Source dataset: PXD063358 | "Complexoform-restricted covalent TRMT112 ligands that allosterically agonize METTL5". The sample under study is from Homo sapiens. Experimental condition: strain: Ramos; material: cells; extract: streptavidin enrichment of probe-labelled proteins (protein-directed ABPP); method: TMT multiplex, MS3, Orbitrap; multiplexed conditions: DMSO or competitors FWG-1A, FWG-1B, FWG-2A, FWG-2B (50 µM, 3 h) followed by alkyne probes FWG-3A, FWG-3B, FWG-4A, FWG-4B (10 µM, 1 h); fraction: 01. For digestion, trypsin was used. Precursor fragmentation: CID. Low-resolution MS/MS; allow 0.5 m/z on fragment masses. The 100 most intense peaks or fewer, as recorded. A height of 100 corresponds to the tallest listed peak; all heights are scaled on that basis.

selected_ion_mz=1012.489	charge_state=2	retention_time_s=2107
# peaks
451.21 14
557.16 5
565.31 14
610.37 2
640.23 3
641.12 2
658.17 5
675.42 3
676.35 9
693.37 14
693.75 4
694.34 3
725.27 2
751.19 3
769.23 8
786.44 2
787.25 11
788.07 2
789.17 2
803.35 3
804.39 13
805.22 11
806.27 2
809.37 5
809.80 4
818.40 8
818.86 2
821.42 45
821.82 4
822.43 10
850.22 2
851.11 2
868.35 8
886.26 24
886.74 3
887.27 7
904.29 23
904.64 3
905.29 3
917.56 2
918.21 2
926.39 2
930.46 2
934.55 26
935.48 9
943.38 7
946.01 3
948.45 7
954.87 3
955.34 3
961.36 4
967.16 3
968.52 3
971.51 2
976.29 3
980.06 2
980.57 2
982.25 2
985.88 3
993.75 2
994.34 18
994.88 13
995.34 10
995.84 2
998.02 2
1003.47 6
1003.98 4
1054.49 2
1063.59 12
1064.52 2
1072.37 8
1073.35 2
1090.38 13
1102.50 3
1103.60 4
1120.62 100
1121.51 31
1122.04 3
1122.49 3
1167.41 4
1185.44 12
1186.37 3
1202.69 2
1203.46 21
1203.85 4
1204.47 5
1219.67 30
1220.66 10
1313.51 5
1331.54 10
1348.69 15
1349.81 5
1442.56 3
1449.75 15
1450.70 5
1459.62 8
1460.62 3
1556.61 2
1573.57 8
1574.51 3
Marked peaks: 451.21 y1 +K(tmtpro), 565.31 y2 +N, 693.37 y3 +Q, 821.42 y4 +Q, 934.55 y5 +I, 1063.59 y6 +E, 1120.62 y7 +G, 1219.67 y8 +V, 1348.69 y9 +E, 1449.75 y10 +T, 818.40 y12^2+ +GE, 926.39 y14^2+ +TD, 904.29 b9, 961.36 b10 +G, 1090.38 b11 +E, 1203.46 b12 +I, 1331.54 b13 +Q, 1459.62 b14 +Q, 1573.57 b15 +N, 804.39 y4-NH3, 1102.50 y7-H2O, 1103.60 y7-NH3, 1202.69 y8-NH3, 557.16 b6-H2O, 658.17 b7-H2O, 787.25 b8-H2O, 886.26 b9-H2O, 943.38 b10-H2O, 1072.37 b11-H2O, 1185.44 b12-H2O, 1313.51 b13-H2O, 1442.56 b14-NH3, 1556.61 b15-NH3, 676.35 y3-NH3 or b7, 1003.47 precursor-H2O^2+, 788.07 b8-H2O isotope, 935.48 y5 isotope, 1064.52 y6 isotope, 1073.35 b11-H2O isotope, 1121.51 y7 isotope, 1186.37 b12-H2O isotope, 1220.66 y8 isotope, 1349.81 y9 isotope, 1450.70 y10 isotope, 1460.62 b14 isotope, 1574.51 b15 isotope
Peptide matches:
1) DGTDGETEVGEIQQNK(tmtpro) (prob. 99%)
Mods: a TMTpro tag on K16
Molecular formula: C76[13C]7H135N21[15N]2O35
Theoretical neutral mass: 2022.9666 Da
Intensity explained: 72%
Bond coverage: 12 of 15
From protein: Zinc finger CCHC domain-containing protein 8 (ZCCHC8, Q6NZY4)
Position in protein: 340-355
Organism: Homo sapiens
Order not shown by the fragments: D1-G2, T3-D4, G5-E6